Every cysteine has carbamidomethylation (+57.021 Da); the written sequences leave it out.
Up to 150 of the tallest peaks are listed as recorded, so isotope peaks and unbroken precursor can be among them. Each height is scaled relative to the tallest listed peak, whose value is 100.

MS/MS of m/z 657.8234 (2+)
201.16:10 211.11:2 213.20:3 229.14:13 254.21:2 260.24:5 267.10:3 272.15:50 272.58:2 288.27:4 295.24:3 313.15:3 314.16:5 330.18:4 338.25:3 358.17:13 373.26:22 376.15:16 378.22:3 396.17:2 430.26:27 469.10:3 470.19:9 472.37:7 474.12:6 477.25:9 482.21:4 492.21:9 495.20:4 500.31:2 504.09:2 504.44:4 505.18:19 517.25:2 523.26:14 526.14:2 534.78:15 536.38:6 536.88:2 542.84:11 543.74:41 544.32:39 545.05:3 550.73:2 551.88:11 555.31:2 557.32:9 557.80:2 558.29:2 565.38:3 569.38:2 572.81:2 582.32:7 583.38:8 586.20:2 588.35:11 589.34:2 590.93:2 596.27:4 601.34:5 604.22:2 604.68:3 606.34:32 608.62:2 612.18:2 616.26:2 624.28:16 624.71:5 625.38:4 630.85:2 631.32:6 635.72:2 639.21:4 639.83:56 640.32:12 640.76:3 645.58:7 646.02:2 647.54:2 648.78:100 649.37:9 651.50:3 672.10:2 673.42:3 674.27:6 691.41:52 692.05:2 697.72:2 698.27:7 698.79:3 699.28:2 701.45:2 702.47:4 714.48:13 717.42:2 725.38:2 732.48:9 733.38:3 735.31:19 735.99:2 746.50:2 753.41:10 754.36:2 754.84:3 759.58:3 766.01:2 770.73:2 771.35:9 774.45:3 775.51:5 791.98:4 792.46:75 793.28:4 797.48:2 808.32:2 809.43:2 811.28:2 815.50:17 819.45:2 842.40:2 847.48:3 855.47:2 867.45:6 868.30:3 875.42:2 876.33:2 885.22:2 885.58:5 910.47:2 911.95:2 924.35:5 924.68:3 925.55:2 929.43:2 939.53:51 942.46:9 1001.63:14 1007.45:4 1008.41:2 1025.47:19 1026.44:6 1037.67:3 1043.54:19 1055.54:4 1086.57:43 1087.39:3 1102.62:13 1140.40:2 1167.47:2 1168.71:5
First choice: EVFFTFNGTPR (0.99)
PTMs: none
Formula: C62H87N15O17
Precursor mass error: -6.2 ppm
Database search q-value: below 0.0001
Protein match: Pyruvate carboxylase (AB1Y20_000691, A0AB34K658)
Residues: 1091-1101
Precursor neutral mass: 1313.632 Da
Ion assignments:
- 201.16: a2
- 211.11: b2-H2O
- 229.14: b2
- 272.15: y2
- 358.17: b3-H2O
- 373.26: y3
- 376.15: b3
- 430.26: y4
- 470.19: y8 2+
- 505.18: b4-H2O
- 523.26: b4
- 534.78: y9-H2O 2+
- 543.74: y9 2+
- 544.32: y5
- 606.34: b5-H2O
- 624.28: b5
- 648.78: precursor-H2O 2+
- 673.42: y6-H2O
- 691.41: y6
- 753.41: b6-H2O
- 754.36: b6-H2O isotope
- 771.35: b6
- 774.45: y7-H2O
- 792.46: y7
- 793.28: y7 isotope
- 867.45: b7-H2O
- 868.30: b7-H2O isotope
- 939.53: y8
- 942.46: b8
- 1025.47: b9-H2O
- 1043.54: b9
- 1086.57: y9
- 1087.39: y9 isotope

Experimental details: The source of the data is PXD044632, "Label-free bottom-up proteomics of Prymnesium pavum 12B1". The specimen is from Prymnesium parvum. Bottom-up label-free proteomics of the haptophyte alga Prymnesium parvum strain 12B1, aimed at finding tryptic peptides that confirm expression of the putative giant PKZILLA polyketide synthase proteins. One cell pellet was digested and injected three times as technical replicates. Recorded for this sample: strain: 12B1; material: lyophilized cell pellet; extract: tryptic peptides (urea/SDS lysate). Proteolysis: trypsin. Spectra were recorded on Orbitrap Fusion using CID fragmentation. Fragments were measured at unit resolution, so match them within 0.5 m/z.